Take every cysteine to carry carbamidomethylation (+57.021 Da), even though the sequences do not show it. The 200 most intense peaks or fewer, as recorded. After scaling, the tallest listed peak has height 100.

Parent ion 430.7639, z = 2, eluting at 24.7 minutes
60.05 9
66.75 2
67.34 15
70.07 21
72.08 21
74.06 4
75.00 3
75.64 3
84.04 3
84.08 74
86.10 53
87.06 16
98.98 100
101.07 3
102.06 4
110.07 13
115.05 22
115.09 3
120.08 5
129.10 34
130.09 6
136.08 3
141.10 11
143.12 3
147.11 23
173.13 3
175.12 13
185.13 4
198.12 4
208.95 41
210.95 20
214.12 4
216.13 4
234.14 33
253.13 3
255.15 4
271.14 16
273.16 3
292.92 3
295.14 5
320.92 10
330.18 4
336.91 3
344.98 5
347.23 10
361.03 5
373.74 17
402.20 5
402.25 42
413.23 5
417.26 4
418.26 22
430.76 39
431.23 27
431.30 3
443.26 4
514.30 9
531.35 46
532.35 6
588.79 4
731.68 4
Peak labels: y1 = 147.11; y2 = 234.14; y3 = 347.23; y4 = 418.26; y5 = 531.35; b2 = 330.18; b3 = 443.26; b4 = 514.30; y1-H2O = 129.10; y1-NH3 = 130.09; y2-H2O = 216.13; a1 = 60.05; precursor^2 = 430.76; Imm-K-NH3 = 84.08; Imm-L/I = 86.10; y5+i = 532.35
Proposed peptide: SK[GG]LALSK
Confidence in the match: very high
Mods: a diglycine remnant of ubiquitin on K2
Elemental formula: C37H69N11O12
Theoretical neutral mass: 859.5127 Da
Mass error: +0.6 ppm
Bond coverage: 5 of 6
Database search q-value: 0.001
Observed mass: 859.513 Da

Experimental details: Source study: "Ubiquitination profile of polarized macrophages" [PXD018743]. Species: Mus musculus. Experimental condition: material: macrophages; treatment: vehicle (PBS); extract: K-ε-GG ubiquitin remnant peptide enrichment. Proteins were digested with trypsin. Setup: Q Exactive, HCD.